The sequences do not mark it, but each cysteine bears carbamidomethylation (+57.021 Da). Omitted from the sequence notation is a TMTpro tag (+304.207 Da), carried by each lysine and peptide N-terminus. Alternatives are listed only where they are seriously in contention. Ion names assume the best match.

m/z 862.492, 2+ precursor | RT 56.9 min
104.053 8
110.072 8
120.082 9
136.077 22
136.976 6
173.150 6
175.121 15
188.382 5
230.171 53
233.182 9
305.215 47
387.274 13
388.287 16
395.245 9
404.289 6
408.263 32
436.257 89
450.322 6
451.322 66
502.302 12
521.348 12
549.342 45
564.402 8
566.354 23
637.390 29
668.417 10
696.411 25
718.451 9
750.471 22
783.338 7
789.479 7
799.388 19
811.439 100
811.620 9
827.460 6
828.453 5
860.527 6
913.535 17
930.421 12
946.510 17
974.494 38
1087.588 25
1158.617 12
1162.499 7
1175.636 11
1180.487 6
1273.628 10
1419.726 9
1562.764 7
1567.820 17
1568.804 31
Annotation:
451.322 y1 +K
566.354 y2 +D
637.390 y3 +A
750.471 y4 +L
913.535 y5 +Y
1175.636 y7 +FD
436.257 b1 +M
549.342 b2 +L
696.411 b3 +F
811.439 b4 +D
974.494 b5 +Y
1087.588 b6 +L
1158.617 b7 +A
408.263 a1
521.348 a2
668.417 a3
946.510 a5
104.053 immonium M
120.082 immonium F
136.077 immonium Y
305.215 tag ion
Putative IDs:
  MLFDYLADK	90%
Chemical formula: C68[13C]14H128N12[15N]4O21S | Backbone bonds with an ion: 8 of 8 | Protein: Eukaryotic translation initiation factor 3 subunit E (Eif3e, P60229) | Protein positions: 112-120 | Protein's organism: Mus musculus | Neutral mass: 1722.969 Da

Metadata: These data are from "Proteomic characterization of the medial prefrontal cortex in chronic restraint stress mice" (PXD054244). organism=Mus musculus. Sample conditions: material: medial prefrontal cortex. Protein cleavage by trypsin. The measurements were made on Orbitrap Fusion Lumos.